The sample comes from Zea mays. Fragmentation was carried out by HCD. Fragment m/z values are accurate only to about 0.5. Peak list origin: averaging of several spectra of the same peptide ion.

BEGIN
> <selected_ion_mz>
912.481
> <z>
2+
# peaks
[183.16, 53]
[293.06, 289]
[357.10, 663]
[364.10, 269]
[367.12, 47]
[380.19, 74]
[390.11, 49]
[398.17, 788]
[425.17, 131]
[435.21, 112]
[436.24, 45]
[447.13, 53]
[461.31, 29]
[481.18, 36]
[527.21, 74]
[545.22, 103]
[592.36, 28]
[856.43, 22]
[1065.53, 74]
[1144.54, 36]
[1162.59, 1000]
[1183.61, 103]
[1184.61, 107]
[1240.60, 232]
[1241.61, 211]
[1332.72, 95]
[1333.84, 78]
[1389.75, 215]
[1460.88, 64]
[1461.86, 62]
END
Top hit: YEAAGVAPSTSLLEFLR
Confidence in the match: 90%
Mods: none | Monoisotopic mass: 1822.9465 Da | Bond coverage: 6 of 16 | Protein: Indole-3-acetaldehyde oxidase (AO1, O23887) | Taxon: Zea mays
Fragment annotation:
1162.59 y10
293.06 b2
364.10 b3
1389.75 y13
435.21 y3 or b4
1332.72 y12
1333.84 y12+i
1065.53 y9
1460.88 y14
1461.86 y14+i
1144.54 y10-H2O